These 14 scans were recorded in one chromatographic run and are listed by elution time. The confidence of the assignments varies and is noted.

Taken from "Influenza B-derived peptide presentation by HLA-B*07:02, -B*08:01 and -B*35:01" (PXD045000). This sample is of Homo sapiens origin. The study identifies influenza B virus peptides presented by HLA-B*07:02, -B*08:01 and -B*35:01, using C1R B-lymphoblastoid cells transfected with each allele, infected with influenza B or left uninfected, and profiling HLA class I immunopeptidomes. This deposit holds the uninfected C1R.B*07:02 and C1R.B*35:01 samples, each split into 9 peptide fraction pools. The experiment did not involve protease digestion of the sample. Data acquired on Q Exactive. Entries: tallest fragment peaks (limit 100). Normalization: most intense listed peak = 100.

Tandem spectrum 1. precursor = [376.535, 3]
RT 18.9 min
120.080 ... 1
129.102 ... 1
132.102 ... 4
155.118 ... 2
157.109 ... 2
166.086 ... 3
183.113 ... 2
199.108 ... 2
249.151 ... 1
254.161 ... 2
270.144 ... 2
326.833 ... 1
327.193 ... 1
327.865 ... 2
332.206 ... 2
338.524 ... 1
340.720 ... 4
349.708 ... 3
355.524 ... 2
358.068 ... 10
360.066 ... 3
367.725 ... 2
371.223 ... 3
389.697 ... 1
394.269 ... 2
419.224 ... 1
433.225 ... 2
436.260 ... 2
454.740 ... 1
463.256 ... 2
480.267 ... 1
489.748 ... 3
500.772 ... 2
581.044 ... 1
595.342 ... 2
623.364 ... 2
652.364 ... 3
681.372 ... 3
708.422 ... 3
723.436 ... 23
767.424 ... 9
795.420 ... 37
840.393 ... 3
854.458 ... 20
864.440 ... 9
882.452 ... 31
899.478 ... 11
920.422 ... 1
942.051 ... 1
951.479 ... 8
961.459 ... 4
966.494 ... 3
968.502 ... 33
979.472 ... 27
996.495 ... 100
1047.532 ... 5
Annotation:
132.102  y1 +I
254.161  b2 +RP
249.151  b4 2+ +SR
681.372  b6 +PS
795.420  b7 +N
882.452  b8 +S
996.495  b9 +N
480.267  b4-NH3
389.697  b7-NH3 2+
864.440  b8-H2O
979.472  b9-NH3
489.748  b9-H2O 2+
767.424  a7
854.458  a8
968.502  a9
Proposed sequence: RPSRPSNSNI
Certainty: 98%
Lower-ranked matches: none
Formula: C45H78N18O16 | Protein: Putative ATP-dependent RNA helicase DHX57 (DHX57, Q6P158)

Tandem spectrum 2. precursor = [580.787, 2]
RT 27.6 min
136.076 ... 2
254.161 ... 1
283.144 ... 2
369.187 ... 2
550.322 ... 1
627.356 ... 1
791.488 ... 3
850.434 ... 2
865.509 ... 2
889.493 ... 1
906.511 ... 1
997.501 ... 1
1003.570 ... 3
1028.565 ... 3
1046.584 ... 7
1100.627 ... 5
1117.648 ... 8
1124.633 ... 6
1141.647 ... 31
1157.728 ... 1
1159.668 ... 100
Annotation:
850.434  y7
997.501  y8 +F
283.144  a2
136.076  Y immonium
Proposed sequence: YFDEKIAKM[+15.9949]
Certainty: 90%
Lower-ranked matches: none
Formula: C53H81N11O16S | Protein: D-beta-hydroxybutyrate dehydrogenase, mitochondrial (BDH1, Q02338)
Apparently also in the isolation window: RPDLARRYL [z=2] - b2 254.161, b3 369.187, y6 791.488, b7 865.509, y7 906.511, y8 1003.570

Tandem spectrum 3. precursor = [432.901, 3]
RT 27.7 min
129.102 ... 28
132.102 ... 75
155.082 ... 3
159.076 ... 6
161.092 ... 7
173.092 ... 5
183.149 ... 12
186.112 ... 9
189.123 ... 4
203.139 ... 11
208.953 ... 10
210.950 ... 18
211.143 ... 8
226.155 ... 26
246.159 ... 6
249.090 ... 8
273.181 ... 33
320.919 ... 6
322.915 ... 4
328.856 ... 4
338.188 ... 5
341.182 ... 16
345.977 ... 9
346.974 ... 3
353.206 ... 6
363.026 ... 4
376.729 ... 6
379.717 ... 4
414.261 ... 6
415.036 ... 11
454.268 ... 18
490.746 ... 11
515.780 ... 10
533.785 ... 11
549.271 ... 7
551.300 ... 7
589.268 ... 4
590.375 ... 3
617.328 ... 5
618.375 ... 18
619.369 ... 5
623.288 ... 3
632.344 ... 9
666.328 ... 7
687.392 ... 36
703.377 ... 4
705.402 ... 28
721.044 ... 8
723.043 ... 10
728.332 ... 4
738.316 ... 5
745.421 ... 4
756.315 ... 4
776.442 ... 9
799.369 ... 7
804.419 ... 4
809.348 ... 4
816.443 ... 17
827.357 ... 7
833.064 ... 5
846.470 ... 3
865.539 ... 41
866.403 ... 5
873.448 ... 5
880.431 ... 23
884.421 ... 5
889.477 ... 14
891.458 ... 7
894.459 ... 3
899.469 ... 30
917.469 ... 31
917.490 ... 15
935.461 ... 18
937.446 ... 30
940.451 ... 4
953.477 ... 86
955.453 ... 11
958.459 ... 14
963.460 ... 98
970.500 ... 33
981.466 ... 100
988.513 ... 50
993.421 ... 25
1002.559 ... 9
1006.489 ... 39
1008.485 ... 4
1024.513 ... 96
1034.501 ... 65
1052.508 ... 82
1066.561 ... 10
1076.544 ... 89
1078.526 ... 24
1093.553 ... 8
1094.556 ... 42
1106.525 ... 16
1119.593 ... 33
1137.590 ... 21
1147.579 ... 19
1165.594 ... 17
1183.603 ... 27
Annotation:
132.102  y1 +L
203.139  y2 +A
958.459  y8
1183.603  y10 +PK
211.143  b2 +IP
454.268  b4 +KD
617.328  b5 +Y
745.421  b6 +K
846.470  b7 +T
1094.556  b9 +M[+15.9949]T
1165.594  b10 +A
894.459  y8-CH4SO
940.451  y8-H2O
1076.544  b9-H2O
1147.579  b10-H2O
183.149  a2
1066.561  a9
Proposed sequence: IPKDYKTM[+15.9949]TAL
Certainty: 99%
Lower-ranked matches: none
Formula: C58H97N13O18S | Protein: cAMP-dependent protein kinase type I-beta regulatory subunit (PRKAR1B, P31321)

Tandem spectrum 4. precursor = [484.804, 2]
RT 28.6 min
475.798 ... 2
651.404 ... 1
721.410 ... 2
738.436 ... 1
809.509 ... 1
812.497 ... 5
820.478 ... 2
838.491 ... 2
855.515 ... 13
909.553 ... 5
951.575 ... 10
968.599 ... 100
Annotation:
812.497  y7
651.404  b5
738.436  b6 +S
721.410  b6-NH3
820.478  b7-NH3
475.798  precursor-H2O 2+
968.599  precursor
Proposed sequence: RPQLRSVL
Certainty: 90%
Lower-ranked matches: none
Formula: C42H77N15O11 | Protein: Isochorismatase domain-containing protein 2 (ISOC2, Q96AB3)

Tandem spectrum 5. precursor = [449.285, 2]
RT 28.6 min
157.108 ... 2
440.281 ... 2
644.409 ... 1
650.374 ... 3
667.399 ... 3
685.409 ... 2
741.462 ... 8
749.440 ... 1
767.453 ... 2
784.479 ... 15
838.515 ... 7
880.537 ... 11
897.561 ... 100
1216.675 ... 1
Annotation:
644.409  y6
741.462  y7 +P
667.399  b6
650.374  b6-NH3
749.440  b7-NH3
440.281  precursor-H2O 2+
897.561  precursor
Proposed sequence: RPSLGRVL
Certainty: 70%
Lower-ranked matches: RPSVRAVI, 20%
More than one peptide fits the precursor and some of the fragments.

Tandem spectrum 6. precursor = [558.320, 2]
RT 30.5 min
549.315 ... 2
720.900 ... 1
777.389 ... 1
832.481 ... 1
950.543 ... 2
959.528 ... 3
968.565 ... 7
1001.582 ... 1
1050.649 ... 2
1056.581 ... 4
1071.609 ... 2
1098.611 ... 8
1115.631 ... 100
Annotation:
959.528  y9
950.543  b9
832.481  b8-NH3
549.315  precursor-H2O 2+
1115.631  precursor
Proposed sequence: RPRLPATGTF
Certainty: 60%
Lower-ranked matches: none

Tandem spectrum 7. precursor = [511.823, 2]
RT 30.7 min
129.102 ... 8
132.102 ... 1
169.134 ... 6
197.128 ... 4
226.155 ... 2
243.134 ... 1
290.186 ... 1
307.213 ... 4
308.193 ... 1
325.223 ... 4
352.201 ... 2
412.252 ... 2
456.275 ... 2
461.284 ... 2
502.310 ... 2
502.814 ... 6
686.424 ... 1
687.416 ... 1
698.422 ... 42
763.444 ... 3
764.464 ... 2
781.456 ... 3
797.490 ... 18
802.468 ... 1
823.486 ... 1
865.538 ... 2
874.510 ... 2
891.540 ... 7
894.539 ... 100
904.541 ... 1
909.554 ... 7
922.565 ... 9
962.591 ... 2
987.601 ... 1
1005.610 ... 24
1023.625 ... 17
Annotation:
132.102  y1 +L
698.422  y6
797.490  y7 +V
894.539  y8 +P
226.155  b2 +KP
325.223  b3 +V
891.540  b8
243.134  y2-H2O
307.213  b3-H2O
308.193  b3-NH3
874.510  b8-NH3
502.814  precursor-H2O 2+
169.134  int PV-CO
197.128  int PV
Proposed sequence: KPVPRIAEL
Certainty: 99%
Lower-ranked matches: none
Formula: C47H83N13O12 | Protein: Dihydropyrimidine dehydrogenase [NADP(+)] (DPYD, Q12882)

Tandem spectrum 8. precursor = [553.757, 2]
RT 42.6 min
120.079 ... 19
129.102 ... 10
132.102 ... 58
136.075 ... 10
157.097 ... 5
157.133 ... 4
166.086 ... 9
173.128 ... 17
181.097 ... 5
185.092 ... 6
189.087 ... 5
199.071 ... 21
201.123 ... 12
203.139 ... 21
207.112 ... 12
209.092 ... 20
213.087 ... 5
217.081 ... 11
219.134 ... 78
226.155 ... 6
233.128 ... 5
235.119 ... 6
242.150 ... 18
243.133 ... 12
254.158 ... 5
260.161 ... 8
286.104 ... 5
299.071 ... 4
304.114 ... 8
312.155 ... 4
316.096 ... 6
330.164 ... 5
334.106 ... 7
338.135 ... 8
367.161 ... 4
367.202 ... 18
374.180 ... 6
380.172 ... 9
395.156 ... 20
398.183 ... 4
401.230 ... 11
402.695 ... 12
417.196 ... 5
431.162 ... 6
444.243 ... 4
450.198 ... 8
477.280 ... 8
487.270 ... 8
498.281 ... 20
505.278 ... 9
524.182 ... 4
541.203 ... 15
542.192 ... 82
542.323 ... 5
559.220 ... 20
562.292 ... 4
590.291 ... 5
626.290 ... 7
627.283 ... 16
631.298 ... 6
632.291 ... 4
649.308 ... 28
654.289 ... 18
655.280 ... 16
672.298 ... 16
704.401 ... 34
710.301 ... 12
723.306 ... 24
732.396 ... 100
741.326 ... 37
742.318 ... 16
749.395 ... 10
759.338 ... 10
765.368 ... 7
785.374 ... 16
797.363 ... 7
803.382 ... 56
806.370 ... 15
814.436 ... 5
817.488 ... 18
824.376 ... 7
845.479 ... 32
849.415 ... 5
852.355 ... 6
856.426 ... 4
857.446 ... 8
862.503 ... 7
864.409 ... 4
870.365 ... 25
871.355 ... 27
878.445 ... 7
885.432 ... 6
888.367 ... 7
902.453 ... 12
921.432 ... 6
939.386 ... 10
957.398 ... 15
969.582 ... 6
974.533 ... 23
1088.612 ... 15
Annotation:
132.102  y1 +L
219.134  y2 +S
559.220  b5
672.298  b6 +I
759.338  b7 +S
888.367  b8 +E
201.123  y2-H2O
330.164  y3-H2O
417.196  y4-H2O
209.092  b2-NH3
338.135  b3-NH3
395.156  b4-NH3
541.203  b5-H2O
542.192  b5-NH3
654.289  b6-H2O
655.280  b6-NH3
741.326  b7-H2O
742.318  b7-NH3
824.376  b8-CH4SO
870.365  b8-H2O
871.355  b8-NH3
957.398  b9-H2O
286.104  int SES-H2O
304.114  int SES
316.096  int EGM[+15.9949]-H2O
334.106  int EGM[+15.9949]
431.162  int PEGM[+15.9949]
Proposed sequence: QPEGM[+15.9949]ISESL
Certainty: 99%
Lower-ranked matches: none
Formula: C45H75N11O19S | Protein: Double-stranded RNA-specific adenosine deaminase (ADAR, P55265)
Apparently also in the isolation window: HPYPPGPGVAL [z=2] - y2 203.139, b2 235.119, b3 398.183, b6 649.308, b8 803.382, b9 902.453

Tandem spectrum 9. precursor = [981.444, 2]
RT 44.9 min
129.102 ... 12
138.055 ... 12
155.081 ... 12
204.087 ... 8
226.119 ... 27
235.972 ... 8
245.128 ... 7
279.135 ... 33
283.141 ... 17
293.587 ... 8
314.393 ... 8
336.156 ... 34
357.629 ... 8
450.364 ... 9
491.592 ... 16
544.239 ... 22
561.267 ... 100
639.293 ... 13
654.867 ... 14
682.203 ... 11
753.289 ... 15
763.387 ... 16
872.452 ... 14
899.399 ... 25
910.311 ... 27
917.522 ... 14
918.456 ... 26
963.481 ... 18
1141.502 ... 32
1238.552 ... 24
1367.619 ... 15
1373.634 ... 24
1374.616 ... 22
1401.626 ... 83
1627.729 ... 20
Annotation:
279.135  y2 +PY
336.156  y3 +G
561.267  y5 +PQ
639.293  b6
899.399  b8 +PY
1238.552  b12
1401.626  b13 +Y
544.239  y5-NH3
1373.634  a13
155.081  int GP
226.119  int PQ
283.141  int PQG
Proposed sequence: YPHGPSPYPQGGYPQGPY
Certainty: 90%
Lower-ranked matches: none
Formula: C93H120N22O26 | Protein: Protein lifeguard 1 (GRINA, Q7Z429)

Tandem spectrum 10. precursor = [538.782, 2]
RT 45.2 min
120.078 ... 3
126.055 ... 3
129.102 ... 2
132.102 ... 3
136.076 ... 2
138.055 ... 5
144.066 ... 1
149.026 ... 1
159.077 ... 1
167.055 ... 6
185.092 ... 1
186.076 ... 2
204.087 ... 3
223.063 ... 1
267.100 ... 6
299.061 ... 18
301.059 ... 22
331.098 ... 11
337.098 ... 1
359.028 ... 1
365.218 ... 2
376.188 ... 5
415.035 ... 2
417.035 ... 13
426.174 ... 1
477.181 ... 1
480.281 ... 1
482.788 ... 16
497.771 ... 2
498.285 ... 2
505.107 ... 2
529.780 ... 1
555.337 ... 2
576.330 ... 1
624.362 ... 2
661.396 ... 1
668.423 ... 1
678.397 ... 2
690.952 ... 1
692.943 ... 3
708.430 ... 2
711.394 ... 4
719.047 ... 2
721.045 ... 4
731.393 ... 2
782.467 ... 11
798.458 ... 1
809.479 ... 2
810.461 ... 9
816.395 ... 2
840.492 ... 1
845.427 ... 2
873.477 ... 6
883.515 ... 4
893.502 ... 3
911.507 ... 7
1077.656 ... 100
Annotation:
267.100  y2 +TM[+15.9949]
624.362  b5
711.394  b6 +S
810.461  b7 +V
911.507  b8 +T
893.502  b8-H2O
782.467  a7
883.515  a8
529.780  precursor-H2O 2+
Proposed sequence: RPWALSVTM[+15.9949]
Certainty: 90%
Lower-ranked matches: none
Formula: C48H77N13O13S | Protein: Kinesin-like protein KIF22 (KIF22, Q14807)

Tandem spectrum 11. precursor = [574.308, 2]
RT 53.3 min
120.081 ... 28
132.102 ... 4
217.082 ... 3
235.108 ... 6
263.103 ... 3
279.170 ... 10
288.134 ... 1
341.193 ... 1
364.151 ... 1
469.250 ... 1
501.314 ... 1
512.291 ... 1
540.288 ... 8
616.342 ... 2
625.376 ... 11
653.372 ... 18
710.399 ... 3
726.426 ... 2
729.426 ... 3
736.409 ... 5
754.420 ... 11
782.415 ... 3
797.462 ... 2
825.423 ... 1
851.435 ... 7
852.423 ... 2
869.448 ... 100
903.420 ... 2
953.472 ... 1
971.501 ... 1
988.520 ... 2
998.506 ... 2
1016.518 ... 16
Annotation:
132.102  y1 +L
279.170  y2 +F
341.193  b3 +SPR
469.250  b4 +Q
540.288  b5 +A
653.372  b6 +L
754.420  b7 +T
869.448  b8 +D
1016.518  b9 +F
736.409  b7-H2O
851.435  b8-H2O
852.423  b8-NH3
998.506  b9-H2O
512.291  a5
625.376  a6
726.426  a7
988.520  a9
217.082  int TD
235.108  int DF-CO
263.103  int DF
364.151  int TDF
120.081  F immonium
Proposed sequence: SPRQALTDFL
Certainty: 99%
Lower-ranked matches: none
Formula: C51H82N14O16 | Protein: Conserved oligomeric Golgi complex subunit 1 (COG1, Q8WTW3)

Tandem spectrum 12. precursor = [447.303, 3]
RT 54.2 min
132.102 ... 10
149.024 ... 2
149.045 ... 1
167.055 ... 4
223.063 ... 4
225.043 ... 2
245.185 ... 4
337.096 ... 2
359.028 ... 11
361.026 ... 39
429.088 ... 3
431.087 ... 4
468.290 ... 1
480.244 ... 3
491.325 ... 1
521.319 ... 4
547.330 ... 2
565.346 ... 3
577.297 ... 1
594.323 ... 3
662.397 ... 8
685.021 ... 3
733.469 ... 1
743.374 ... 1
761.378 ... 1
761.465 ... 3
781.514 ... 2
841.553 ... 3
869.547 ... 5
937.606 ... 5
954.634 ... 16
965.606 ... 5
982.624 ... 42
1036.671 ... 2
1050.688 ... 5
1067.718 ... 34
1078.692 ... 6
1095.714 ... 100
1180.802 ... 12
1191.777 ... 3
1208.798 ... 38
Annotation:
132.102  y1 +L
245.185  y2 +L
869.547  b7
982.624  b8 +L
1095.714  b9 +L
1208.798  b10 +L
965.606  b8-NH3
1078.692  b9-NH3
1191.777  b10-NH3
841.553  a7
954.634  a8
1067.718  a9
1180.802  a10
Proposed sequence: RPRKAFLLLLL
Certainty: 90%
Lower-ranked matches: none
Formula: C65H114N18O12 | Protein: Protein disulfide-isomerase A4 (PDIA4, P13667)

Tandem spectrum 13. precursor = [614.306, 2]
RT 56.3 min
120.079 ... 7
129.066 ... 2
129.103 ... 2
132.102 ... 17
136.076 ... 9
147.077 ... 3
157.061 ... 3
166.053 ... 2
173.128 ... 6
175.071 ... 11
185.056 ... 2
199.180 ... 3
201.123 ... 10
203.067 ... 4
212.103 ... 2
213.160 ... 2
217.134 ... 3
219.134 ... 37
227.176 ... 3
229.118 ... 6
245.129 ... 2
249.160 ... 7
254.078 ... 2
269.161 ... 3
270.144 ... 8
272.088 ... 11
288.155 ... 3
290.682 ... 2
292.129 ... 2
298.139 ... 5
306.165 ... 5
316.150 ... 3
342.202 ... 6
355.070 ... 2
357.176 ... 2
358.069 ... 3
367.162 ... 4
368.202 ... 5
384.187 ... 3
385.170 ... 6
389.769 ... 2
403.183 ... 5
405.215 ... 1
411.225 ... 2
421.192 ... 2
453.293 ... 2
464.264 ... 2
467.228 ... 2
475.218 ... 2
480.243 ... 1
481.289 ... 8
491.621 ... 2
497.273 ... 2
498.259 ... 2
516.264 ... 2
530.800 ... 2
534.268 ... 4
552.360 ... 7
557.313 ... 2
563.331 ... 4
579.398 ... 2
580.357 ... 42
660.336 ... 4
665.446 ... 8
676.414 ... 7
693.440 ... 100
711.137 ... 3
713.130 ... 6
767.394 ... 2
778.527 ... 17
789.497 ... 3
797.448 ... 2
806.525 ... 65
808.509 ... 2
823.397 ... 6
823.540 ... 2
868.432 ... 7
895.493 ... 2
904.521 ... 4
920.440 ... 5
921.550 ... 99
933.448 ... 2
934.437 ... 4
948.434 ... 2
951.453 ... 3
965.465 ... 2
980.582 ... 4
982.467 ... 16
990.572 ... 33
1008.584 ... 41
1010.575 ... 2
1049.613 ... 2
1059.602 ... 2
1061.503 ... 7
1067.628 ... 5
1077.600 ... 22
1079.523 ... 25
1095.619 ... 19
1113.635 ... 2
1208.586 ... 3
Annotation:
132.102  y1 +L
269.161  y2 +H
384.187  y3 +D
497.273  y4 +L
660.336  y5 +Y
823.397  y6 +Y
951.453  y7 +Q
405.215  b3 +LYQ
933.448  y7-H2O
934.437  y7-NH3
467.228  y7-H2O 2+
249.160  a2
136.076  Y immonium
Proposed sequence: LYQYYLDHL
Certainty: 90%
Lower-ranked matches: none
Formula: C60H82N12O16 | Protein: Transcriptional regulator ATRX (ATRX, P46100)
Apparently also in the isolation window: NPRIVLLDSSL [z=2] - b2 212.103, y2 219.134, y3 306.165, b3 368.202, y4 421.192, b4 481.289, b5 580.357, b6 693.440, b7 806.525, b8 921.550, b9 1008.584, b10 1095.619

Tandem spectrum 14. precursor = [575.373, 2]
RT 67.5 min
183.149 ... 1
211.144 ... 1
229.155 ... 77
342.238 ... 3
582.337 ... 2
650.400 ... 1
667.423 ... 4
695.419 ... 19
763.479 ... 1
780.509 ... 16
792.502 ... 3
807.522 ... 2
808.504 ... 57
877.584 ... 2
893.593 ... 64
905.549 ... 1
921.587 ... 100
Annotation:
229.155  y2 +PL
342.238  y3 +L
582.337  b6
695.419  b7 +L
808.504  b8 +L
921.587  b9 +L
211.144  y2-H2O
667.423  a7
780.509  a8
893.593  a9
Proposed sequence: GPRGTLLLLPL
Certainty: 85%
Lower-ranked matches: none
Formula: C54H96N14O13 | Protein: Nucleobindin-1 (NUCB1, Q02818)